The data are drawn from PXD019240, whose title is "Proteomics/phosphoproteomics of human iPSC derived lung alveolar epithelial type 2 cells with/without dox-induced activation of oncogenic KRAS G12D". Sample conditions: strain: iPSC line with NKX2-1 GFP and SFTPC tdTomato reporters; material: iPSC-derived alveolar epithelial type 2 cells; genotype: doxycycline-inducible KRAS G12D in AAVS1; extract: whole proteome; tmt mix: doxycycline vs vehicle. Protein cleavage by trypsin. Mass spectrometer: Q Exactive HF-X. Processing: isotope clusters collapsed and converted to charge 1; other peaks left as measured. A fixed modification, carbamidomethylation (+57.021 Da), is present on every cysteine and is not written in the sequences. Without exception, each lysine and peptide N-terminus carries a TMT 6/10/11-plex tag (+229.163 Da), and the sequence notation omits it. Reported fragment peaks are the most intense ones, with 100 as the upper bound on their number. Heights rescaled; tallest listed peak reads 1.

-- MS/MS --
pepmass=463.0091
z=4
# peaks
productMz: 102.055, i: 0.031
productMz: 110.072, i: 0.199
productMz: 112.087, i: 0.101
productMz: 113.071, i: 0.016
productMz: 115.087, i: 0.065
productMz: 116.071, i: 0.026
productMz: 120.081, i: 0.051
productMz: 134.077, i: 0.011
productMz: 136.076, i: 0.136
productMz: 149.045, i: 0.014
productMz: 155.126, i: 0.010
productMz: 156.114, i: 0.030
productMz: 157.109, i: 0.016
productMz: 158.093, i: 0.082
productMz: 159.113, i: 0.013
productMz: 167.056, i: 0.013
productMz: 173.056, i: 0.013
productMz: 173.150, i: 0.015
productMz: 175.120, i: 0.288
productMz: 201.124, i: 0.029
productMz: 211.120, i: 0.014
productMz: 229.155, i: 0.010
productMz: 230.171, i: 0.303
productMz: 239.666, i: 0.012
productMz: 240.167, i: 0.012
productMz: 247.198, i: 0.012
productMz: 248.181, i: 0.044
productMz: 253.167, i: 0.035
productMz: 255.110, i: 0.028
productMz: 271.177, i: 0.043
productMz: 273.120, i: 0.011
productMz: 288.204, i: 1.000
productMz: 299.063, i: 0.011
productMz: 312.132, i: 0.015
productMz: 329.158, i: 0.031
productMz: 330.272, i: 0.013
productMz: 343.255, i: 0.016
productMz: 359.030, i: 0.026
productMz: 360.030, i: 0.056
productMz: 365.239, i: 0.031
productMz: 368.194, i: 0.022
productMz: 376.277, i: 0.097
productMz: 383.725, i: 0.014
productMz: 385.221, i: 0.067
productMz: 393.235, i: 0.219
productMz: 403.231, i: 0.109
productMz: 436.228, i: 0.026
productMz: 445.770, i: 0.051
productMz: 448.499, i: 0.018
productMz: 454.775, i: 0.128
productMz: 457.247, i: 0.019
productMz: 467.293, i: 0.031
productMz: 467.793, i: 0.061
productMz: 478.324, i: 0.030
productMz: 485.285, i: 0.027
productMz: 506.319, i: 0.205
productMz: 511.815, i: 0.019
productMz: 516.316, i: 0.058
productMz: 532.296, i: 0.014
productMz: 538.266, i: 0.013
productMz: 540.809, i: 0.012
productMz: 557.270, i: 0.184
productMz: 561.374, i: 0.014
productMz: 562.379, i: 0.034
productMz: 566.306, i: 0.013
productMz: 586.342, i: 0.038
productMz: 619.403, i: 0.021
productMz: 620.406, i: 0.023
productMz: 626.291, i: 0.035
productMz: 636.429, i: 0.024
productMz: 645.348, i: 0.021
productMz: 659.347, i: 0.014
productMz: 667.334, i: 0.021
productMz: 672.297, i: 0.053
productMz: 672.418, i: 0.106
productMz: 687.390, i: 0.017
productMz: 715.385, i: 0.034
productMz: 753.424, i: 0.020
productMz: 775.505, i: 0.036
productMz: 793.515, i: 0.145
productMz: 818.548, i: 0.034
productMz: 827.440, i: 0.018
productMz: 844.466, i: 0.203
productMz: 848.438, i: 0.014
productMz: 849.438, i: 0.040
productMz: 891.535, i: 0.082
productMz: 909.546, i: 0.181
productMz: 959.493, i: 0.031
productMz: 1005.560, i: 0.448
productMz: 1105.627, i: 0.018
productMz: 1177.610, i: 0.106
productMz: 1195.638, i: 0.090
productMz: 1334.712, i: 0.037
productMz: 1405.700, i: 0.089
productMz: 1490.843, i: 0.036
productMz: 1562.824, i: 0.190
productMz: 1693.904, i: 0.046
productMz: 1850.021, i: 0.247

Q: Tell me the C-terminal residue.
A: Arginine [R].

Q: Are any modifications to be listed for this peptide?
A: Yes, it bears deamidation on N6.

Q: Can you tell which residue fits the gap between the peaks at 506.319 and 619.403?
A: Gap 113.084: leucine or isoleucine (L/I), residue mass 113.084.

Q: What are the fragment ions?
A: y1 at 175.120; y2 at 288.204; y3 at 403.231; y4 at 516.316; y5 at 672.418; y7 at 844.466; y8 at 959.493; b1 at 393.235; b2 at 506.319; b3 at 619.403; b4 at 775.505; b5²⁺ at 445.770; b6 at 1005.560; b8 at 1177.610; y1-H2O at 157.109; y1-NH3 at 158.093; y2-NH3 at 271.177; y3-H2O at 385.221; y7-NH3 at 827.440; b10-NH3²⁺ at 715.385; a1 at 365.239; a2 at 478.324; int. N[+0.9840]G at 173.056; int. GDR at 329.158; imm R-NH3 at 112.087; imm Y at 136.076; intact tag at 230.171

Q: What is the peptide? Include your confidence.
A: YIIRDN[+0.9840]GDRIDLR [99%]

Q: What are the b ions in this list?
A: b1, b2, b3, b4, b5, b6 and b8.

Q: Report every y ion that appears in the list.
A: y1, y2, y3, y4, y5, y7 and y8.